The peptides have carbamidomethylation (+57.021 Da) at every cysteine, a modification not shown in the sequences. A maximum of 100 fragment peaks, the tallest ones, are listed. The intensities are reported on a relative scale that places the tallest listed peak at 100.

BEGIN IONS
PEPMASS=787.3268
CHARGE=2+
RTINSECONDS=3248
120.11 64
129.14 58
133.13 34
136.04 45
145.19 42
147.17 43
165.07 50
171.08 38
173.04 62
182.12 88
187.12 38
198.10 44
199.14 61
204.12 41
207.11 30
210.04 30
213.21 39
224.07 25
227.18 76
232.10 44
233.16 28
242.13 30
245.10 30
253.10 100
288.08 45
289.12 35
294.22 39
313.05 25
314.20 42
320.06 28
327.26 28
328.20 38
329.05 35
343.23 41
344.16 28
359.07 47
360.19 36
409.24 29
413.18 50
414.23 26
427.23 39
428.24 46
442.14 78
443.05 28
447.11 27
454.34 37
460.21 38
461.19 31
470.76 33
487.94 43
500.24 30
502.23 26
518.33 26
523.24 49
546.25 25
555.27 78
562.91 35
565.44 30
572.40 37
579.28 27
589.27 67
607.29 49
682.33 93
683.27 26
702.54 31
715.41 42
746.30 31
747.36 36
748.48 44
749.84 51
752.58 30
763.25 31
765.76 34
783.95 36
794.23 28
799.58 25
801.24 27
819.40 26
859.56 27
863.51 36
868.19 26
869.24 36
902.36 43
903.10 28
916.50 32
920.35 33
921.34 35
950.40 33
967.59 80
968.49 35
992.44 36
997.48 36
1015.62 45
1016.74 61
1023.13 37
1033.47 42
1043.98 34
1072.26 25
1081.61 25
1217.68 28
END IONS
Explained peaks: y2 (253.10); y1 (182.12); y8 (967.59); b5-H2O (442.14); b6-H2O (589.27); F immonium (120.11); b2 (173.04); y3 (413.18); b6 (607.29); y4-H2O (523.24); b3 (288.08); Y immonium (136.04); a2 (145.19); b10 (1033.47); b5 (460.21); y8 iso1 (968.49); b9 (920.35); b5-H2O iso1 (443.05); b4-H2O (327.26); b8-H2O (801.24); a6 (579.28); b8 (819.40)
Top candidate: TADGDFPDTIQCAY 0.99
Mods: only the fixed ones
Molecular formula: C67H96N16O26S
Theoretical neutral mass: 1572.6402 Da
Bond coverage: 10 of 13
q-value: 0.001
From protein: Kallikrein-6 (KLK6, Q92876)
Cleavage: one end was not made by the enzyme

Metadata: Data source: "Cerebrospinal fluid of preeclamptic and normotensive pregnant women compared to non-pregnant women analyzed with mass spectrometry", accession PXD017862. The sample was prepared from Homo sapiens. The digesting enzyme was trypsin. Peptides were fragmented with HCD and the spectra were recorded on Orbitrap Fusion Lumos. Fragment tolerance: 0.5 m/z.